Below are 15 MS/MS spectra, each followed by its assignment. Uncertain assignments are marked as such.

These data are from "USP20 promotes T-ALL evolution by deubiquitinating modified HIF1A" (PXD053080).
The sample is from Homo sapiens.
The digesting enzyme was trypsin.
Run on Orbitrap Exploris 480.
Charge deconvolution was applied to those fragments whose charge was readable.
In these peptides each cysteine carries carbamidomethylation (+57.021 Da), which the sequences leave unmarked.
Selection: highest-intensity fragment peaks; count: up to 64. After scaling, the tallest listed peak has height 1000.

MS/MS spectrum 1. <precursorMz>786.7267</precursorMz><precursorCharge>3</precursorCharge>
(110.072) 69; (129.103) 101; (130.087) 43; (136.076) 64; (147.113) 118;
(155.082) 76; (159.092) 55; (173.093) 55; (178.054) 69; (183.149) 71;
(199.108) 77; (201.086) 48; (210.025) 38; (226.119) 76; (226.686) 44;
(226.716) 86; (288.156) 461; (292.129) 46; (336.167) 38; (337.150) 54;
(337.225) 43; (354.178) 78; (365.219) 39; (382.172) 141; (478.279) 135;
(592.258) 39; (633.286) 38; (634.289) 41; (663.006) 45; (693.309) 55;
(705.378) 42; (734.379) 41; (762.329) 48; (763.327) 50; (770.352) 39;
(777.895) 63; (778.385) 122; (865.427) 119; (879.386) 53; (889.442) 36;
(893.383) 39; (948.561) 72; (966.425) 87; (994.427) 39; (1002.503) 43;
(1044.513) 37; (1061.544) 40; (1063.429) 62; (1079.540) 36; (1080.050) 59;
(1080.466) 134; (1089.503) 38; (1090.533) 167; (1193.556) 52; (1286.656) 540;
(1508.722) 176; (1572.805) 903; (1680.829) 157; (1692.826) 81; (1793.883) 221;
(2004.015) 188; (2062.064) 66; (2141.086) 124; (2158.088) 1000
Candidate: AEPGPITNQTFLCSHGGIPPHK
Reliability: 60%
Other candidates: none close
Peak annotations: 110.072 (H immonium); 129.103 (y1-H2O); 130.087 (y1-NH3); 147.113 (y1); 173.093 (a2); 201.086 (b2); 337.150 (b4-H2O); 365.219 (internal PGPI); 478.279 (y4); 1002.503 (y18++); 1079.540 (y20++); 1080.050 (y20++ isotope); 1692.826 (y15); 1793.883 (y16); 2004.015 (y18); 2141.086 (y20-NH3); 2158.088 (y20)

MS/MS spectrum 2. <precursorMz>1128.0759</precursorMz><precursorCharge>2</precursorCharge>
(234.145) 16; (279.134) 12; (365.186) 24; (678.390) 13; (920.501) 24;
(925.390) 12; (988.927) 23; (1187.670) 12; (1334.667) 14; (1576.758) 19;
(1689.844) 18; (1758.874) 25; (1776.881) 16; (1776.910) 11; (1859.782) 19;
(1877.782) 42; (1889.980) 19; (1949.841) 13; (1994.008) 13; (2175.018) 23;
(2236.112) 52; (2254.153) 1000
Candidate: FLFNELRPAVCNDLSIMSK picked at isotope +1
Reliability: 90%
Other candidates: none close
Mods: only the fixed ones
Matched intensity: 85%
Bond coverage: 8 of 18
Order not shown by the fragments: F1-L2, F3-R7, P8-V10, C11-D13, S18-K19
Peak annotations: 234.145 (y2); 365.186 (y3); 678.390 (y6); 920.501 (b7); 1187.670 (b10); 1334.667 (y12); 1576.758 (b13); 1689.844 (b14); 1758.874 (b15-H2O); 1776.881 (b15); 1889.980 (b16); 1994.008 (y17); 2254.153 (p)

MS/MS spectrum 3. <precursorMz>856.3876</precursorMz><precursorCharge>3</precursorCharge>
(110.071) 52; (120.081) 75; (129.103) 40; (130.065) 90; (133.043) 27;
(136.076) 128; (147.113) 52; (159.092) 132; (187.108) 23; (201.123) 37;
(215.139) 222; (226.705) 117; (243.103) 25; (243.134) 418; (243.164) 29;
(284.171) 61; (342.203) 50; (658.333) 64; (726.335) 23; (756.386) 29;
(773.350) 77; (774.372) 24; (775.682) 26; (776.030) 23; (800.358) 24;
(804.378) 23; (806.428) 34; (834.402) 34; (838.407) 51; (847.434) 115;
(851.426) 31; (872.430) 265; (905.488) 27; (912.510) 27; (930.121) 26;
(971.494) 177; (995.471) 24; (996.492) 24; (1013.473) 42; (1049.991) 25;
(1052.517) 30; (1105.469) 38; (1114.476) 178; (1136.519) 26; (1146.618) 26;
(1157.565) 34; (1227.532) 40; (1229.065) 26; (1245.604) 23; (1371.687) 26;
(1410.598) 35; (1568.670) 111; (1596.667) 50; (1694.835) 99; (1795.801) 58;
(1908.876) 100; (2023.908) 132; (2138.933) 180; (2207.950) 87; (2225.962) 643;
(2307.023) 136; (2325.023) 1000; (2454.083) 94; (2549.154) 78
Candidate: LEVSDDLENVCNWVVDTCLHK, carrying a sodium ion in place of a proton (+21.982 Da) at an undetermined site
Reliability: 90%
Other candidates: none close
Peak annotations: 110.071 (H immonium); 129.103 (y1-H2O); 133.043 (C(cam) immonium); 147.113 (y1); 159.092 (W immonium); 187.108 (internal VS); 215.139 (a2); 243.134 (b2); 284.171 (y2); 342.203 (b3); 658.333 (y5); 773.350 (y6); 775.682 (y19+++); 872.430 (y7); 971.494 (y8); 1136.519 (b10); 1157.565 (y9); 1227.532 (y20++); 1410.598 (b12); 1568.670 (a13); 1596.667 (b13); 1795.801 (y14); 1908.876 (y15); 2023.908 (y16); 2138.933 (y17); 2207.950 (y18-H2O); 2225.962 (y18); 2307.023 (y19-H2O); 2325.023 (y19); 2454.083 (y20)

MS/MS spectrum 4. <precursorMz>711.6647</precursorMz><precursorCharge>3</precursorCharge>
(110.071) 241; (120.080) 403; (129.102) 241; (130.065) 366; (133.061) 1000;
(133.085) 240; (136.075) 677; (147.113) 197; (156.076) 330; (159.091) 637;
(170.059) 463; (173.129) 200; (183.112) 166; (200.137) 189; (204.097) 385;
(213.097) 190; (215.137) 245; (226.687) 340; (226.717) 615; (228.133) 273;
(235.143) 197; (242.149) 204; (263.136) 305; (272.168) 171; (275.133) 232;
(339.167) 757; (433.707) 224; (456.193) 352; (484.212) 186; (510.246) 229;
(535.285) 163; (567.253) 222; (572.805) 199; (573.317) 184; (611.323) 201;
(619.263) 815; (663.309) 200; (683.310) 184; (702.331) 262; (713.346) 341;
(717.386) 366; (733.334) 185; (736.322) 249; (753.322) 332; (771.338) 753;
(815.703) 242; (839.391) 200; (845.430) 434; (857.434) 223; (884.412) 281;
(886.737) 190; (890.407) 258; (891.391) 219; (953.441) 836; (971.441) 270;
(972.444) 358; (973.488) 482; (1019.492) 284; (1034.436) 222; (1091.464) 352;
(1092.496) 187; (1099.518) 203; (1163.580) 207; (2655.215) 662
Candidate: RPDDWTLSAGGSGTIYGWGH
Reliability: 99%
Other candidates: none close
Mods: none
Matched intensity: 34%
Bond coverage: 11 of 19
Order not shown by the fragments: R1-D4, W5-T6, G11-S12, G13-I15, G17-W18
Peak annotations: 110.071 (H immonium); 136.075 (Y immonium); 156.076 (y1); 159.091 (W immonium); 213.097 (y2); 433.707 (b7-H2O++); 456.193 (y4); 484.212 (b4); 619.263 (y5); 753.322 (b6-H2O); 771.338 (b6); 839.391 (b16++); 884.412 (b7); 890.407 (y8); 953.441 (b8-H2O); 971.441 (b8); 1091.464 (y11); 1099.518 (b10)

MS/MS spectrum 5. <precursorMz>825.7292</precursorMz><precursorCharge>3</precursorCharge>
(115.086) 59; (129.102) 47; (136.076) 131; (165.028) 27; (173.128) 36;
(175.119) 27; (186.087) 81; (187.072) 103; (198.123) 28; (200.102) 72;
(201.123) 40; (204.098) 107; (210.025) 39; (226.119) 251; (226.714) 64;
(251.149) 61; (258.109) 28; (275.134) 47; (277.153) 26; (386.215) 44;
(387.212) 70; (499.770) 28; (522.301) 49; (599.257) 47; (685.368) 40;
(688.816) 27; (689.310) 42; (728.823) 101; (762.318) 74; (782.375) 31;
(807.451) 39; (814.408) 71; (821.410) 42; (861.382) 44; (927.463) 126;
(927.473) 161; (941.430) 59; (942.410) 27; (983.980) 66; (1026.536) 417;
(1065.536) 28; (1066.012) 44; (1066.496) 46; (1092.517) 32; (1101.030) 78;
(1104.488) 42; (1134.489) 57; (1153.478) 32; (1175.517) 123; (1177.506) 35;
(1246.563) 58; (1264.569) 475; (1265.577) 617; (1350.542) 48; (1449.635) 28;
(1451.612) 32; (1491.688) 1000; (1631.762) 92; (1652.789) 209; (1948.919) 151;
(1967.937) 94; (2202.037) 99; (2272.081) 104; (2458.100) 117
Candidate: LHSAIYQNVPAKPGACGDSYAAQG
Reliability: 90%
Other candidates: none close
Mods: only the fixed ones
Matched intensity: 31%
Bond coverage: 9 of 23
Order not shown by the fragments: L1-H2, S3-I5, Q7-N8, P10-K12, P13-S19, Y20-A21, Q23-G24
Peak annotations: 136.076 (Y immonium); 186.087 (y2-H2O); 187.072 (y2-NH3); 204.098 (y2); 226.119 (internal PGA); 251.149 (b2); 258.109 (y3-NH3); 275.134 (y3); 522.301 (b5); 685.368 (b6); 927.473 (b8); 983.980 (b19++); 1026.536 (b9); 1092.517 (b21-NH3++); 1101.030 (b21++); 1104.488 (y22-NH3++); 1153.478 (y12); 1449.635 (y15); 1948.919 (b19-H2O); 2272.081 (b22)

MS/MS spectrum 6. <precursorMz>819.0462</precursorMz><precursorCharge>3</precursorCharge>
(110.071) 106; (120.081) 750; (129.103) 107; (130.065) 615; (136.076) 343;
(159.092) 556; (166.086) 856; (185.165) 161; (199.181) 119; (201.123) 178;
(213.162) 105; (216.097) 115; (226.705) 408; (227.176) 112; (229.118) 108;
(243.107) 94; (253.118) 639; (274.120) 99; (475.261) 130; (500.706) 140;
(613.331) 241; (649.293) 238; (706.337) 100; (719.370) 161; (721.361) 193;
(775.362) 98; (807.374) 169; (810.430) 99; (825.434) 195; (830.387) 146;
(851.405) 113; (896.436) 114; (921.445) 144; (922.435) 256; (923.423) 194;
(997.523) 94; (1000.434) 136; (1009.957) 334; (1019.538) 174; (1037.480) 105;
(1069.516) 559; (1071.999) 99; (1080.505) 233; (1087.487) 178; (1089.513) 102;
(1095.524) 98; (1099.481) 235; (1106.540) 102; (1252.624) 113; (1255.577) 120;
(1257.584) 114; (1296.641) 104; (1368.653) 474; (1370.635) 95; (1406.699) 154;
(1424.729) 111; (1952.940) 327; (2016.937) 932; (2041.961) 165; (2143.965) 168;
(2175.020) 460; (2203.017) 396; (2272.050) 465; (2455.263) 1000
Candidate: VEM[+15.9949]EDAHTAVVGIPHGLEDWSF
Reliability: 90%
Other candidates: none close
Mods: oxidation on M3
Matched intensity: 48%
Bond coverage: 10 of 21
Order not shown by the fragments: V1-E2, M3-A9, P14-G16, L17-D19
Peak annotations: 110.071 (H immonium); 120.081 (F immonium); 159.092 (W immonium); 166.086 (y1); 201.123 (a2); 229.118 (b2); 253.118 (y2); 274.120 (internal WS); 500.706 (b9++); 649.293 (internal PHGLED); 719.370 (y13-H2O++); 830.387 (b16++); 1087.487 (y9); 1099.481 (b10); 1255.577 (b12); 1257.584 (y11); 1368.653 (b13); 1952.940 (b19-CH4SO); 2016.937 (b19); 2175.020 (a20); 2203.017 (b20); 2272.050 (b21-H2O)

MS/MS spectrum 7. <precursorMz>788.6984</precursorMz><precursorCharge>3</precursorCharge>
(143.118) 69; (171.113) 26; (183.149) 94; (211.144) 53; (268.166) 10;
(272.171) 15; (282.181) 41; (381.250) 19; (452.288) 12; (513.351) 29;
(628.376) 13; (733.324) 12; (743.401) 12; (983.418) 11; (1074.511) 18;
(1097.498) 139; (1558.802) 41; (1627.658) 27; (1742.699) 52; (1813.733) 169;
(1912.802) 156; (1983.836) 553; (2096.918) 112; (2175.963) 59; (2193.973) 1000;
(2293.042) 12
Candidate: AVPIAVADEGESESEDDDLKPR plus a sodium ion in place of a proton (+21.982 Da), site not determined
Reliability: 90%
Other candidates: none close
Peak annotations: 143.118 (a2); 171.113 (b2); 183.149 (internal PI-CO); 211.144 (internal PI); 268.166 (b3); 272.171 (y2); 282.181 (internal PIA); 381.250 (b4); 452.288 (b5); 513.351 (y4); 628.376 (y5); 743.401 (y6); 983.418 (y18-H2O++); 1074.511 (b11); 1097.498 (y20++); 1627.658 (y14); 1742.699 (y15); 1813.733 (y16); 1912.802 (y17); 1983.836 (y18); 2096.918 (y19); 2175.963 (y20-H2O); 2193.973 (y20); 2293.042 (y21)

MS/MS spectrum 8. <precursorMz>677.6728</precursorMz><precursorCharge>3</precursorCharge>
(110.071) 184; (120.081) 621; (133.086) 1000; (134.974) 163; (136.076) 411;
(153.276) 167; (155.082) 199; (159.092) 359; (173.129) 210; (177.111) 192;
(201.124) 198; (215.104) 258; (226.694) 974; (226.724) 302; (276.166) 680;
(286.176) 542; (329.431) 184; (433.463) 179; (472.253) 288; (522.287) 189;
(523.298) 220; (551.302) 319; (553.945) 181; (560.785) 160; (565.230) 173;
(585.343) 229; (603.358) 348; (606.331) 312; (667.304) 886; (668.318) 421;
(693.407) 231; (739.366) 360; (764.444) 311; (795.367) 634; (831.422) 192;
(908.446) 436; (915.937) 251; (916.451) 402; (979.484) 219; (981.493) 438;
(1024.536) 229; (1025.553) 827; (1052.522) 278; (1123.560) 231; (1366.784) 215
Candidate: AGEDPVVALEAALQFEDTR
Reliability: 90%
Other candidates: none close
Mods: none
Matched intensity: 34%
Bond coverage: 8 of 18
Order not shown by the fragments: A1-V7, L9-E10, F15-D17, T18-R19
Peak annotations: 120.081 (F immonium); 276.166 (y2); 667.304 (y5); 668.318 (b7); 739.366 (b8); 795.367 (y6); 908.446 (y7); 979.484 (y8); 981.493 (b10); 1024.536 (a11); 1052.522 (b11); 1123.560 (b12)

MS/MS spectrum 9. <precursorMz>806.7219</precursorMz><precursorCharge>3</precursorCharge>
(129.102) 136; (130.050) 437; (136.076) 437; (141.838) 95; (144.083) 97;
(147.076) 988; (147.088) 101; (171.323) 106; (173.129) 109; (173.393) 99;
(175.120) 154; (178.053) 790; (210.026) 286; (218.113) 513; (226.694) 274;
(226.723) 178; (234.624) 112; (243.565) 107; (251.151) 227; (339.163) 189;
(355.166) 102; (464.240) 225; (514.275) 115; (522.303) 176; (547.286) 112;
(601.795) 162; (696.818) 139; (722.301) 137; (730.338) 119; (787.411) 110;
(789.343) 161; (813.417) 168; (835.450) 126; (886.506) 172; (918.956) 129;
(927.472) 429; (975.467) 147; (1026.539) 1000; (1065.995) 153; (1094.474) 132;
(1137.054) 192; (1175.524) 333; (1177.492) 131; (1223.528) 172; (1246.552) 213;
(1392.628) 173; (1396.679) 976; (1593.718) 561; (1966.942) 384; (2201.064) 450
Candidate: LHSAIYQNVPAKPGACGDSYAAQ
Reliability: 90%
Other candidates: none close
Mods: only the fixed ones
Matched intensity: 45%
Bond coverage: 8 of 22
Order not shown by the fragments: L1-H2, S3-I5, Y6-Q7, P10-S19, Y20-A21
Peak annotations: 130.050 (y1-NH3); 136.076 (Y immonium); 147.076 (y1); 218.113 (y2); 251.151 (b2); 464.240 (b8++); 522.303 (b5); 696.818 (y14++); 813.417 (b7); 927.472 (b8); 975.467 (b19-NH3++); 1026.539 (b9); 1392.628 (y14); 1966.942 (b19); 2201.064 (b21)

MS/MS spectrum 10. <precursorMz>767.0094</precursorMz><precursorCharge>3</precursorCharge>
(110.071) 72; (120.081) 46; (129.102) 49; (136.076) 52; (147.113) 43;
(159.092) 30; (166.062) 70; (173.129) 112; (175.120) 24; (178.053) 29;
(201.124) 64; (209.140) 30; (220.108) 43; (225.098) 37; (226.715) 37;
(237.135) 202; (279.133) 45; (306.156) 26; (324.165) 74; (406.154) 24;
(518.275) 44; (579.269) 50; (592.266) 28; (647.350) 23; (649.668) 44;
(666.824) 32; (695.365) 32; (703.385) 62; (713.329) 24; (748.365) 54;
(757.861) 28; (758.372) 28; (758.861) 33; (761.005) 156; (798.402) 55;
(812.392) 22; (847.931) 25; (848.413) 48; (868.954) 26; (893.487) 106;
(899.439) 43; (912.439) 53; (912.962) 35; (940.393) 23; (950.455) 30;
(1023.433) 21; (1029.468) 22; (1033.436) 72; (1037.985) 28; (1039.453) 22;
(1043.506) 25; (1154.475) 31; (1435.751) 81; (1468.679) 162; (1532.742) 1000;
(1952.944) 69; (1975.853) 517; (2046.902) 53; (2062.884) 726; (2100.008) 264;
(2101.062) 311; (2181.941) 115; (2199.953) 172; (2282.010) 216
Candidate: VHSPSGALEECYVTEIDQDK plus a sodium ion in place of a proton (+21.982 Da), site not determined
Reliability: 40%
Other candidates: none close
Peak annotations: 110.071 (H immonium); 129.102 (y1-H2O); 136.076 (Y immonium); 147.113 (y1); 209.140 (a2); 237.135 (b2); 306.156 (b3-H2O); 324.165 (b3); 761.005 (p-H2O+++); 848.413 (y7); 1023.433 (y18-NH3++); 1029.468 (b10); 1975.853 (y17); 2062.884 (y18); 2181.941 (y19-H2O); 2199.953 (y19)

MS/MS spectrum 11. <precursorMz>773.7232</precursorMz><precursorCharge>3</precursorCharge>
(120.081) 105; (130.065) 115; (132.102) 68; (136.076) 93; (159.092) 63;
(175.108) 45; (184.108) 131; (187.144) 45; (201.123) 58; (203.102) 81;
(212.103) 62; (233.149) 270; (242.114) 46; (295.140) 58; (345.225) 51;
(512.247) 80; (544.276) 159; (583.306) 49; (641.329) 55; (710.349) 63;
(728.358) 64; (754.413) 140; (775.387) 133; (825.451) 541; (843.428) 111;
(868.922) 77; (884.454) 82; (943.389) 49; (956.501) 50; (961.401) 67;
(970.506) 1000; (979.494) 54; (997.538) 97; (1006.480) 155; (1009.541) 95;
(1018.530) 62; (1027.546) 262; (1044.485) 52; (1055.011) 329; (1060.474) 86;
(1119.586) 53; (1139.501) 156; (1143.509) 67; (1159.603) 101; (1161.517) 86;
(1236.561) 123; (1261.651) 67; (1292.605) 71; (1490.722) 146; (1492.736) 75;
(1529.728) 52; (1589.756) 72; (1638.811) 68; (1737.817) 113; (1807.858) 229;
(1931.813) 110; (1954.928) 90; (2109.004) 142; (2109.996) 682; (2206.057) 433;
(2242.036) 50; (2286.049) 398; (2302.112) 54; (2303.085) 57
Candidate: TTPPSVYPLAPGSAAQTNSM[+15.9949]VTL
Reliability: 80%
Other candidates: TTPPSVYPLAP[+15.9949]GSAAQTNSMVTL - 5%
Peak annotations, taking the likeliest candidate: 132.102 (y1); 136.076 (Y immonium); 175.108 (a2); 203.102 (b2); 233.149 (y2); 583.306 (b6); 728.358 (b7-H2O); 843.428 (b8); 956.501 (b9); 1009.541 (b10-H2O); 1027.546 (b10); 1292.605 (y13)

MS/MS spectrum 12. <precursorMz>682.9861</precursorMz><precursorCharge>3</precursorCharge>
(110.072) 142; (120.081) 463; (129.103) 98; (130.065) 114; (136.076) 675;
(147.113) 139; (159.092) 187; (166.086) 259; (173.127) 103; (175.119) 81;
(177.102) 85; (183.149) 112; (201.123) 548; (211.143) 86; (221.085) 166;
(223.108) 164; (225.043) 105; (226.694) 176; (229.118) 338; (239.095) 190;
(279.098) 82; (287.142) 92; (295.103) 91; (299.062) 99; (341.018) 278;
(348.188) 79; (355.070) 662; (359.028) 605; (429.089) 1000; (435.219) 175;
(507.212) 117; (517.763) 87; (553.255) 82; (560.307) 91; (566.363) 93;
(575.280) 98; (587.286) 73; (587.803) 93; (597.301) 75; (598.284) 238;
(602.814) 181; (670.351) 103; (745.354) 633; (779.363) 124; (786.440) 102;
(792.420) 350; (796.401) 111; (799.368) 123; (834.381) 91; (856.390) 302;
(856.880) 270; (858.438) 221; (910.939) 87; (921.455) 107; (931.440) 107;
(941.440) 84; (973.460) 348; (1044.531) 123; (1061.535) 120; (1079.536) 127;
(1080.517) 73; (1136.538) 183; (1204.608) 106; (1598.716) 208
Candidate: GPHFNPSAIHNFYDNIGF
Reliability: 85%
Other candidates: none close
Mods: none
Matched intensity: 19%
Bond coverage: 6 of 17
Order not shown by the fragments: G1-N5, P6-I9, H10-D14
Peak annotations: 110.072 (H immonium); 120.081 (F immonium); 136.076 (Y immonium); 166.086 (y1); 223.108 (y2); 553.255 (b5); 799.368 (b14++); 856.390 (b15++); 921.455 (b9); 941.440 (b17++)

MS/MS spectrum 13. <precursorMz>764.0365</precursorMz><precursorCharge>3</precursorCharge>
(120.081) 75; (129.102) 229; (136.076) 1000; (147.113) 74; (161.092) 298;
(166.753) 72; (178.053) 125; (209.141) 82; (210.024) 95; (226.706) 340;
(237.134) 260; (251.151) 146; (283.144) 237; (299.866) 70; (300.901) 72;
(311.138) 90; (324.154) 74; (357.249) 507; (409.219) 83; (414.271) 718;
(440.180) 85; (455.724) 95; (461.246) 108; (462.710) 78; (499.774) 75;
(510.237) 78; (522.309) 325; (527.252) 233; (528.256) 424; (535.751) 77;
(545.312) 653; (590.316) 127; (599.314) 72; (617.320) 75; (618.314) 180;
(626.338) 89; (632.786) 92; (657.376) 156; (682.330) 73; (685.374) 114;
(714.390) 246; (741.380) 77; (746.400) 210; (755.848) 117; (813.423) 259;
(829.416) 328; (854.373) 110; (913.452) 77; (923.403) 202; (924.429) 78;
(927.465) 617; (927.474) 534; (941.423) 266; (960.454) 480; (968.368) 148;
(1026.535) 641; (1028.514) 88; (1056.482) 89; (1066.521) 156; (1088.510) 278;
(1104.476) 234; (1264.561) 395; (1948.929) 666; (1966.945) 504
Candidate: LHSAIYQNVPAKPGACGDSYAA
Reliability: 90%
Other candidates: none close
Mods: only the fixed ones
Matched intensity: 39%
Bond coverage: 10 of 21
Order not shown by the fragments: L1-H2, S3-A4, P10-K12, P13-S19
Peak annotations: 136.076 (Y immonium); 161.092 (y2); 251.151 (b2); 324.154 (y3); 409.219 (b4); 455.724 (b8-NH3++); 522.309 (b5); 632.786 (y13++); 657.376 (a6); 682.330 (y14++); 685.374 (b6); 813.423 (b7); 927.465 (b8); 968.368 (y10); 1026.535 (b9); 1264.561 (y13); 1948.929 (b19-H2O); 1966.945 (b19)

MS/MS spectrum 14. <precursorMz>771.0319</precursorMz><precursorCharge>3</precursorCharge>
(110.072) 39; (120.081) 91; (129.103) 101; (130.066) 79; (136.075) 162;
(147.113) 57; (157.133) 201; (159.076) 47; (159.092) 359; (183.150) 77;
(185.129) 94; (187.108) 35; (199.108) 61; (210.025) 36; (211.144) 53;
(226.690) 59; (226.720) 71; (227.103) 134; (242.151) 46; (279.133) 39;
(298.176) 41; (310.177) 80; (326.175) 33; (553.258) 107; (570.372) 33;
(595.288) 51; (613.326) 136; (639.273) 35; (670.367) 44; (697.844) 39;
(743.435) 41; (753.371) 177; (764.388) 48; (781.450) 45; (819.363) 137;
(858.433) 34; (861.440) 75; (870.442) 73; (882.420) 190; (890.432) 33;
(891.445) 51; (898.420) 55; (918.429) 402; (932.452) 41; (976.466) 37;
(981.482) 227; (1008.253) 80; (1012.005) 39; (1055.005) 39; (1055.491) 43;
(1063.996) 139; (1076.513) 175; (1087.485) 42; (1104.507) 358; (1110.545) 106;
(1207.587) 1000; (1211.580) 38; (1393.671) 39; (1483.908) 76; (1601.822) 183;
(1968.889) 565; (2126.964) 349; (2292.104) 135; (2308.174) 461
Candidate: ALGTPNNEVWPEVESLQDYK + a sodium ion in place of a proton (+21.982 Da) (site open)
Reliability: 90%
Other candidates: none close
Peak annotations: 129.103 (y1-H2O); 136.075 (Y immonium); 147.113 (y1); 157.133 (a2); 159.076 (internal GT); 159.092 (W immonium); 185.129 (b2); 199.108 (internal TP); 227.103 (internal PE); 242.151 (b3); 310.177 (y2); 553.258 (y4); 595.288 (y10-H2O++); 753.371 (y6); 819.363 (b8); 882.420 (y7); 890.432 (a9); 918.429 (b9); 981.482 (y8); 1063.996 (y18++); 1076.513 (a10); 1087.485 (b10-NH3); 1104.507 (b10); 1110.545 (y9); 1207.587 (y10); 1393.671 (y11); 1968.889 (y16); 2126.964 (y18)

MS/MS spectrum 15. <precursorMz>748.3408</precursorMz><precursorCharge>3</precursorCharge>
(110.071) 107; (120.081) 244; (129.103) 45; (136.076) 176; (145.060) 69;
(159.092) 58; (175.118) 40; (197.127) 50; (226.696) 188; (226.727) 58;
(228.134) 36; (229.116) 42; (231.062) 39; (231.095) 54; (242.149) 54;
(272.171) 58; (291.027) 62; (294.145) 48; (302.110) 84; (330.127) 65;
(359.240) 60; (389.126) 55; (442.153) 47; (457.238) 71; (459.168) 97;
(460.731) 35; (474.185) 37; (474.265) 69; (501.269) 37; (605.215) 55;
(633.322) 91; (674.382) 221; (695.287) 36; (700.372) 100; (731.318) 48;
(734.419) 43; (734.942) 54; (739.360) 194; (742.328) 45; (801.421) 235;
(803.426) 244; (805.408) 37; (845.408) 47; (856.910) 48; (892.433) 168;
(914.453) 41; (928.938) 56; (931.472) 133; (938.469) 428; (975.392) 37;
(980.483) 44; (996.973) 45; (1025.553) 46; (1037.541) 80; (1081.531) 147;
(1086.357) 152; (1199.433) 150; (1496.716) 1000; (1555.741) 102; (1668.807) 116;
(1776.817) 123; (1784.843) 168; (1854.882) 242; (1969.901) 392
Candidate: SGEDADLCSELLQESLDALR with a sodium ion in place of a proton (+21.982 Da); the site is not settled
Reliability: 90%
Other candidates: none close
Peak annotations: 145.060 (b2); 175.118 (y1); 359.240 (y3); 389.126 (b4); 442.153 (b5-H2O); 457.238 (y4-NH3); 474.265 (y4); 674.382 (y6); 742.328 (p-H2O+++); 803.426 (y7); 892.433 (y15++); 914.453 (y8-NH3); 931.472 (y8); 1086.357 (b10); 1199.433 (b11); 1555.741 (y13); 1668.807 (y14); 1854.882 (y16); 1969.901 (y17)